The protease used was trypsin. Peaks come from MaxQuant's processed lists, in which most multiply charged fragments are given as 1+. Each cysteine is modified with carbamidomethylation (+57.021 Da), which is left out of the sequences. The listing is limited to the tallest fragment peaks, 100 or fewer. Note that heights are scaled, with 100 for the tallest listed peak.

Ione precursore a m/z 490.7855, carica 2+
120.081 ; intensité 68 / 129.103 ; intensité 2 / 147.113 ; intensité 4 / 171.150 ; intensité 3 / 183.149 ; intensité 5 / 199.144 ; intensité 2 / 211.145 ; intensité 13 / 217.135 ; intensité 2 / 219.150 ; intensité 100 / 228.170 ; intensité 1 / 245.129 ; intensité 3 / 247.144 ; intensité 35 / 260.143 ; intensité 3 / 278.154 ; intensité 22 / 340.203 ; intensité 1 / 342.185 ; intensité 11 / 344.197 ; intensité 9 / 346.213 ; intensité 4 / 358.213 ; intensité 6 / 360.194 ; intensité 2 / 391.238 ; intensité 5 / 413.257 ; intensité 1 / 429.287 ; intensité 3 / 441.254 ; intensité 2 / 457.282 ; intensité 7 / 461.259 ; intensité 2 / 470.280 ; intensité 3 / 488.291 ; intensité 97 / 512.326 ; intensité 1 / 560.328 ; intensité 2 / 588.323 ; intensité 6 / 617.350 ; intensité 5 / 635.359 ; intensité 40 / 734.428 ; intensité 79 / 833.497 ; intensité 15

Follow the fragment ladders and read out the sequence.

Neutral precursor mass: 979.556 Da, from m/z 490.7855 at charge 2+.

The y ions, taken from the C-terminus, build up from water plus a proton (19.018):
y1 147.113: +128.095 = K
y2 278.154: +131.041 = M
y3 391.238: +113.084 = L/I
y4 488.291: +97.053 = P
y5 635.359: +147.068 = F
y6 734.428: +99.069 = V
y7 833.497: +99.069 = V
How far from the last y ion to MH+? 147.07 = F

The b ladder begins at 1.007 (a proton) and is read from the N-terminus:
b2 247.144: +246.137 = possibly F + V
b3 346.213: +99.069 = V

Peptide: FVVFPLMK | calculated mass: 979.556 Da. The mass differences alone cannot distinguish L from I.

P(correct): 0.99
Matched peaks: 147.11 y1 +K; 278.15 y2 +M; 391.24 y3 +L; 488.29 y4 +P; 635.36 y5 +F; 734.43 y6 +V; 833.50 y7 +V; 247.14 b2 +FV; 346.21 b3 +V; 129.10 y1-H2O; 260.14 y2-H2O; 470.28 y4-H2O; 219.15 a2; 171.15 int. VV-CO; 183.15 int. PL-CO; 199.14 int. VV; 211.15 int. PL; 217.14 int. FP-CO; 245.13 int. FP; 342.19 int. PLM; 344.20 int. VFP; 358.21 int. FPL; 457.28 int. VFPL; 120.08 immonium F